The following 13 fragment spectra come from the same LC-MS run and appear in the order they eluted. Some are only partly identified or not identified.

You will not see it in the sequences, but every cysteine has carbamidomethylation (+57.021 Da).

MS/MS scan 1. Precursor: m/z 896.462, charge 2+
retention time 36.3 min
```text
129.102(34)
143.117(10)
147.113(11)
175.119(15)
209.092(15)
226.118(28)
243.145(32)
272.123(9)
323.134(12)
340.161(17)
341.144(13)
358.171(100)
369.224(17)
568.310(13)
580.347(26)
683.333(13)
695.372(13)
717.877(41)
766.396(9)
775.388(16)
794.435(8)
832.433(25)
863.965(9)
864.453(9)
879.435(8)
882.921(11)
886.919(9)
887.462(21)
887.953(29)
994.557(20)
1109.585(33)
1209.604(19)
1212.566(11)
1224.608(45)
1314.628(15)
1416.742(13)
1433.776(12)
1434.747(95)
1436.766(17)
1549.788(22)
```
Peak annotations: 175.119 [y1] | 766.396 [y7] | 887.462 [parent-H2O^2] | 887.953 [parent-NH3^2]
Top hit: LNLNGSPRSSRGGYASR, 20%; else LM(ox)KDLEEQ(deam)EQSVVVK, 15%; else LM(ox)KDLEEQEQ(deam)SVVVK, 15%; else LM(ox)KDLEEQEQSVVVK with an M+1 precursor, 10%
Observed mass: 1790.909 Da

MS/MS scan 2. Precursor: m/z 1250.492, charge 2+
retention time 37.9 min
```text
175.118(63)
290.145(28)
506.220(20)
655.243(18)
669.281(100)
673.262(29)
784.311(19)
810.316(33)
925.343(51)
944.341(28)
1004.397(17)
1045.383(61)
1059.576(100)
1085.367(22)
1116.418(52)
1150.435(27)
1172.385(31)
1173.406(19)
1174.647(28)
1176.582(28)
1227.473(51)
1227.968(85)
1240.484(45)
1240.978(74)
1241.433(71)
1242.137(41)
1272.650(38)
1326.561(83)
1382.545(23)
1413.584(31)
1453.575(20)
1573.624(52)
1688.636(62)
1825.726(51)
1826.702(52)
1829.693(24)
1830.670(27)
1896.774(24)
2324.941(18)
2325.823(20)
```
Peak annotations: 175.118 [y1] | 290.145 [y2] | 506.220 [y4] | 655.243 [b6-H2O] | 669.281 [y5] | 673.262 [b6] | 784.311 [y6] | 810.316 [b7] | 925.343 [b8] | 944.341 [y7] | 1004.397 [y17-NH3^2] | 1045.383 [y8] | 1085.367 [b9] | 1116.418 [y9] | 1150.435 [y19^2] | 1240.484 [parent-H2O^2] | 1240.978 [parent-NH3^2] | 1326.561 [y11] | 1382.545 [b12] | 1413.584 [y12] | 1453.575 [b13] | 1573.624 [y13] | 1688.636 [y14] | 1825.726 [y15] | 1829.693 [b16] | 1896.774 [y16]
Top hit: TPCDQAHDCSPLATCDYSEDR with an M+2 precursor, 99%
Elemental formula: C98H148N30O41S3
Observed mass: 2498.969 Da (M+2 peak)

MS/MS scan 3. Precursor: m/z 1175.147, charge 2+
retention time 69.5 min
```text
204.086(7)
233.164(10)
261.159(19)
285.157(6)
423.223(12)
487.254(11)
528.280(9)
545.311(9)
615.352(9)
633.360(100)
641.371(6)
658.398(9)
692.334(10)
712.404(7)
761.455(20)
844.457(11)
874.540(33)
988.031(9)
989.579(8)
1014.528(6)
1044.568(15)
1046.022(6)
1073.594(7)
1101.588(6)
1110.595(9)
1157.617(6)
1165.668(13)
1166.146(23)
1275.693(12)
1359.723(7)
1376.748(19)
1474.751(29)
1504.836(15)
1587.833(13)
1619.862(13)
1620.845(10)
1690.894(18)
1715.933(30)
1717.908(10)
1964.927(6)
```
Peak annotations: 233.164 [a2] | 261.159 [b2] | 285.157 [int. IGN] | 423.223 [y3] | 487.254 [int. PLFE] | 528.280 [b5-NH3] | 545.311 [b5] | 615.352 [y5-H2O] | 633.360 [y5] | 641.371 [b6-NH3] | 658.398 [b6] | 712.404 [b7-NH3] | 761.455 [y6] | 844.457 [b8] | 874.540 [y7] | 988.031 [y18^2] | 1044.568 [y19^2] | 1073.594 [b10] | 1101.588 [b20^2] | 1157.617 [b11-NH3] | 1275.693 [y11] | 1359.723 [b13] | 1376.748 [y12] | 1474.751 [b14] | 1504.836 [y13] | 1587.833 [b15] | 1619.862 [y14] | 1690.894 [y15] | 1715.933 [b16]
Top hit: IFIGNLADKTTNADIKPLFEK with an M+1 precursor, 99%
Elemental formula: C108H174N26O32
Observed mass: 2348.279 Da (M+1 peak)

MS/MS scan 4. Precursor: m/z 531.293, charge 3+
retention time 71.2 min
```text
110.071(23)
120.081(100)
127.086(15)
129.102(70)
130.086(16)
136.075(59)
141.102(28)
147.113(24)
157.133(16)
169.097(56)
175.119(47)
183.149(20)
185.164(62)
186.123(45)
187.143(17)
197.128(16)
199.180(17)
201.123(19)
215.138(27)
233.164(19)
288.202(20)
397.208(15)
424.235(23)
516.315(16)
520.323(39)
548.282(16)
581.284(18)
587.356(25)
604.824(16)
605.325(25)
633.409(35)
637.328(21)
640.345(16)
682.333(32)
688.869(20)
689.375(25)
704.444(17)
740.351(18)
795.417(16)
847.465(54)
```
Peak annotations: 120.081 [immonium F] | 175.119 [y1] | 397.208 [b4-NH3] | 520.323 [y4] | 633.409 [y5] | 704.444 [y6] | 740.351 [b7]
Top hit: VDAKPDNFALFVVR with an M+1 precursor, 90%
Elemental formula: C74H115N19O20
Observed mass: 1590.857 Da (M+1 peak)

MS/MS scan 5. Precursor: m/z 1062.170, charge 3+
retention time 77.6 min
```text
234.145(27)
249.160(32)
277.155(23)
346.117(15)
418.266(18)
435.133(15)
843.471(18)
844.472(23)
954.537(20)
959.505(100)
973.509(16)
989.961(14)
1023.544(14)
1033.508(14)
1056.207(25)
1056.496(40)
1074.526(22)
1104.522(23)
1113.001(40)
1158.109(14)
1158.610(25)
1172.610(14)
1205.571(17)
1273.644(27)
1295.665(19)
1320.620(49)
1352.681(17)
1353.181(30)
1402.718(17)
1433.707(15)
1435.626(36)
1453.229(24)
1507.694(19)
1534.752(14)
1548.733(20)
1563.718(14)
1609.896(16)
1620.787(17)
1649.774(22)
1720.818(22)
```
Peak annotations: 234.145 [y2] | 346.117 [int. CGQ] | 418.266 [y4] | 435.133 [b3-H2O] | 959.505 [y9] | 989.961 [b17^2] | 1056.496 [b9-NH3] | 1074.526 [y10] | 1113.001 [b19^2] | 1205.571 [y11] | 1273.644 [y23^2] | 1435.626 [y13] | 1507.694 [b13] | 1563.718 [y14] | 1620.787 [b14]
Top hit: EYCGQPKPLSFAELKDDMDPESLDAISK with an M+1 precursor, 90%
Elemental formula: C138H215N33O49S2
Observed mass: 3183.488 Da (M+1 peak)

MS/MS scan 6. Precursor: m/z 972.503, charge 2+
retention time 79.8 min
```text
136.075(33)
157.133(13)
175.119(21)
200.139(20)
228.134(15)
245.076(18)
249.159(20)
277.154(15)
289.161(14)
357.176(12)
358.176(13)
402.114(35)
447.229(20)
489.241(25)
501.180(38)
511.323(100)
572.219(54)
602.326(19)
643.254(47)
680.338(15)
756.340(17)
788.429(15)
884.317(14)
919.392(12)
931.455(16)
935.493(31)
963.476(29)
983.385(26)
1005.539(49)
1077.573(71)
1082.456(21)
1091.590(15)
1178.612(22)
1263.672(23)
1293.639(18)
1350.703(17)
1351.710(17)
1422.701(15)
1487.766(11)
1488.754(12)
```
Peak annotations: 136.075 [immonium Y] | 175.119 [y1] | 357.176 [b4] | 680.338 [b7] | 1263.672 [y10] | 1350.703 [y11] | 1351.710 [y11+i] | 1487.766 [y12]
Top hit: VGEAVHSPTWLLSLYDR with an M+1 precursor, 85%
Elemental formula: C89H135N23O26
Observed mass: 1942.991 Da (M+1 peak)

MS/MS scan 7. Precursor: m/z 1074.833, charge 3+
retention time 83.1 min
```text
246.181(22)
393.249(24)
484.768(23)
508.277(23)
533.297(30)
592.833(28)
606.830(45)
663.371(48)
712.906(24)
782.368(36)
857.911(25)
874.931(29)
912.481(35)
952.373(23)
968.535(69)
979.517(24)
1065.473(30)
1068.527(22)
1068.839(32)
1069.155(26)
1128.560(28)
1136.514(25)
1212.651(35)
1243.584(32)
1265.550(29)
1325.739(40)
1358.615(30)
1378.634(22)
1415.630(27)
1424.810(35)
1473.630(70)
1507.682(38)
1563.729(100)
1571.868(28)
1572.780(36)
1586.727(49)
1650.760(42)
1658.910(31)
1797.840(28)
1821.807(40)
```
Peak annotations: 246.181 [y2] | 393.249 [y3] | 508.277 [y4] | 857.911 [y15^2] | 874.931 [b15^2] | 912.481 [y8] | 952.373 [b8] | 1065.473 [b9] | 1068.839 [parent-NH3^3] | 1128.560 [y10] | 1136.514 [b10] | 1243.584 [y11] | 1265.550 [b11] | 1358.615 [y12] | 1378.634 [b12] | 1473.630 [y13] | 1507.682 [b13] | 1586.727 [y14]
Top hit: SCTTCDKVLAELEKIDDDTDTFGVDFVK with an M+1 precursor, 99%
Elemental formula: C137H217N33O52S2
Observed mass: 3221.477 Da (M+1 peak)

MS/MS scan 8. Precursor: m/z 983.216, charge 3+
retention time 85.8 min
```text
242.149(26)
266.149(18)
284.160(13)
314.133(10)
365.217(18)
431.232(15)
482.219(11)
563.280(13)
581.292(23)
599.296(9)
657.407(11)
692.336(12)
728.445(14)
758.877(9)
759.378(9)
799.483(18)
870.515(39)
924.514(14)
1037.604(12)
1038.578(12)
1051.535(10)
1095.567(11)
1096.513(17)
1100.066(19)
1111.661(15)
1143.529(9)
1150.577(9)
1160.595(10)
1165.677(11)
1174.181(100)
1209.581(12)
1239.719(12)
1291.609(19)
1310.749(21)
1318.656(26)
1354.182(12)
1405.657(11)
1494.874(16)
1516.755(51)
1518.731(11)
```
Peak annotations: 242.149 [int. QI] | 266.149 [int. PVS-H2O] | 284.160 [int. PVS] | 314.133 [b3] | 431.232 [y4] | 482.219 [b5-H2O] | 581.292 [b6-H2O] | 599.296 [b6] | 657.407 [y6] | 728.445 [y7] | 799.483 [y8] | 870.515 [y9] | 1038.578 [b21^2] | 1111.661 [y11] | 1165.677 [y24-NH3^2] | 1174.181 [y24^2] | 1239.719 [y12] | 1310.749 [y13] | 1494.874 [y15]
Top hit: SEPVSVPGVGTVDKVAIAQQIAAALIAQGR with an M+2 precursor, 90%
Elemental formula: C129H221N37O41
Observed mass: 2946.626 Da (M+2 peak)

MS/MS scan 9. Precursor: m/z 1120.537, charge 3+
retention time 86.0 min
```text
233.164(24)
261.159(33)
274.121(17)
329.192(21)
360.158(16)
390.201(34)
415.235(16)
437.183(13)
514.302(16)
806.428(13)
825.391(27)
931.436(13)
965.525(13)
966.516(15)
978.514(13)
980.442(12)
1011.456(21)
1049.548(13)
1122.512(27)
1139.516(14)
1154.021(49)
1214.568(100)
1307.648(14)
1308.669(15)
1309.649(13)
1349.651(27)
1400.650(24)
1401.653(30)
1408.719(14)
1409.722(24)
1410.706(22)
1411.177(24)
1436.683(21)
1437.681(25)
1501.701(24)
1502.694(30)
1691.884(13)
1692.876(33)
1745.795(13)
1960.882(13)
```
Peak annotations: 233.164 [a2] | 261.159 [b2] | 390.201 [b3] | 415.235 [int. FPIG] | 514.302 [int. PIGFV] | 980.442 [y16^2] | 1154.021 [y19^2] | 1214.568 [b21^2] | 1401.653 [y24-H2O^2]
Top hit: LFEFPIGFVPSYPFEEDVKEGTNYM(ox)QTR with an M+3 precursor, 60%
Observed mass: 3358.589 Da (M+3 peak)

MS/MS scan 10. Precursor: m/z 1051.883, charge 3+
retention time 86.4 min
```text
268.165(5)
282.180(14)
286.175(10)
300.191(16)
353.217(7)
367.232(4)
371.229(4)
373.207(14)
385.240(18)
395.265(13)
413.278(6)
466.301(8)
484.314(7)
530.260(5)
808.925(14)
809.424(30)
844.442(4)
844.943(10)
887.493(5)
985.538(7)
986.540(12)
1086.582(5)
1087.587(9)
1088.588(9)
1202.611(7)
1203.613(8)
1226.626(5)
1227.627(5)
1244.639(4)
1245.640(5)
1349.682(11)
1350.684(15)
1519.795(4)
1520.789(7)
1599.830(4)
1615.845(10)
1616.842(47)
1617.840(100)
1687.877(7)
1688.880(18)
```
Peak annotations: nothing assigned
Top hit: not identified
Observed mass: 3152.627 Da

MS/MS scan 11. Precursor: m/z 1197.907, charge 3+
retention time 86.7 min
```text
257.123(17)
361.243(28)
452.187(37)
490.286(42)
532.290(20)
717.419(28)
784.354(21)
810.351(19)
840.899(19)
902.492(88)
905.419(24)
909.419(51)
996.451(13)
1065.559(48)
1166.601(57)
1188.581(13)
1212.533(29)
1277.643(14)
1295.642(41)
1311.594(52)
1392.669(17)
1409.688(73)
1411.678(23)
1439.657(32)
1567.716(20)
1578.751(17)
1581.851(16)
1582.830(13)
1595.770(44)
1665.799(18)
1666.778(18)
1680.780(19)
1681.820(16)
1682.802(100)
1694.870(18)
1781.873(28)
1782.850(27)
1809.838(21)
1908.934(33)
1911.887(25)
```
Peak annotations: 257.123 [int. QQ] | 361.243 [y3] | 452.187 [b4] | 490.286 [y4] | 717.419 [y6] | 784.354 [b14^2] | 810.351 [b7] | 840.899 [b15^2] | 902.492 [y8] | 905.419 [b16^2] | 909.419 [b8] | 996.451 [b9] | 1065.559 [y9] | 1166.601 [y10] | 1212.533 [b11] | 1277.643 [y11-H2O] | 1295.642 [y11] | 1311.594 [b12] | 1392.669 [y12-NH3] | 1409.688 [y12] | 1439.657 [b13] | 1567.716 [b14] | 1578.751 [y13-NH3] | 1595.770 [y13] | 1680.780 [b15] | 1682.802 [y14] | 1781.873 [y15] | 1809.838 [b16]
Top hit: DQHAPNFVSSEVQQLEVSWNETYGQNIETLK with an M+1 precursor, 99%
Elemental formula: C157H236N42O55
Observed mass: 3590.699 Da (M+1 peak)

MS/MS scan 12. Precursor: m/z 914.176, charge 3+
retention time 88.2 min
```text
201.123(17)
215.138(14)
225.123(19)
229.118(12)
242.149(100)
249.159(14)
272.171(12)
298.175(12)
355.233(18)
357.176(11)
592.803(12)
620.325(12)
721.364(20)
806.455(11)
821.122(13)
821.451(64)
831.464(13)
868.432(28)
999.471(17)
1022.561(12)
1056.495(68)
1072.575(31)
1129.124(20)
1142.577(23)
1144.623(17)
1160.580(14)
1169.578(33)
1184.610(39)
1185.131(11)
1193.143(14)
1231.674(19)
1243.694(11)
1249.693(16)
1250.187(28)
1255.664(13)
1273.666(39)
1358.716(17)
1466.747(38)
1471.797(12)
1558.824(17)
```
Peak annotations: 225.123 [b2-NH3] | 242.149 [b2] | 355.233 [b3] | 357.176 [int. DLQ] | 831.464 [y7] | 1072.575 [y19^2] | 1129.124 [y20^2] | 1144.623 [y10] | 1193.143 [y21^2] | 1243.694 [y11] | 1249.693 [y22^2] | 1250.187 [y22^2+i] | 1358.716 [y12] | 1471.797 [y13] | 1558.824 [y14]
Top hit: LQIQITELELSLDVANKTNLDLQK with an M+1 precursor, 90%
Elemental formula: C120H207N31O41
Observed mass: 2739.506 Da (M+1 peak)

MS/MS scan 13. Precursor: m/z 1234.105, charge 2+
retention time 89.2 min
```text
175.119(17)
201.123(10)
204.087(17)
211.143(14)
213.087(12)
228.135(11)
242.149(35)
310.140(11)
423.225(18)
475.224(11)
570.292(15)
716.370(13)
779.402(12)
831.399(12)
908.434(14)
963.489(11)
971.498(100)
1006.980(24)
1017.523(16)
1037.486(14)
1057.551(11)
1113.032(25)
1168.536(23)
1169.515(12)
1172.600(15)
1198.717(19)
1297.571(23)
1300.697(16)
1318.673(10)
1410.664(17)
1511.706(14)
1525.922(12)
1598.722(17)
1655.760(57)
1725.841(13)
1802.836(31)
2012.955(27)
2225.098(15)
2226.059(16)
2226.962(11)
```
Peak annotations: 175.119 [y1] | 211.143 [int. PL] | 213.087 [int. PD] | 242.149 [b2] | 310.140 [int. PDP] | 423.225 [int. PDPL] | 475.224 [int. TLEM] | 570.292 [int. PDPLF] | 779.402 [y6] | 908.434 [y7] | 1006.980 [y17^2] | 1037.486 [y8] | 1113.032 [y19^2] | 1168.536 [y9] | 1297.571 [y10] | 1410.664 [y11] | 1511.706 [y12] | 1598.722 [y13] | 1655.760 [y14] | 1802.836 [y15] | 2012.955 [y17]
Top hit: LQPDPLFGSTLEMEETLENFR with an M+1 precursor, 99%
Elemental formula: C109H168N26O37S
Observed mass: 2466.195 Da (M+1 peak)

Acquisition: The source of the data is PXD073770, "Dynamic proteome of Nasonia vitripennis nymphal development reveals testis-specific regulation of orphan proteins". Organism of origin: Nasonia vitripennis. The proteins had been digested by trypsin. The spectra were recorded on Q Exactive HF.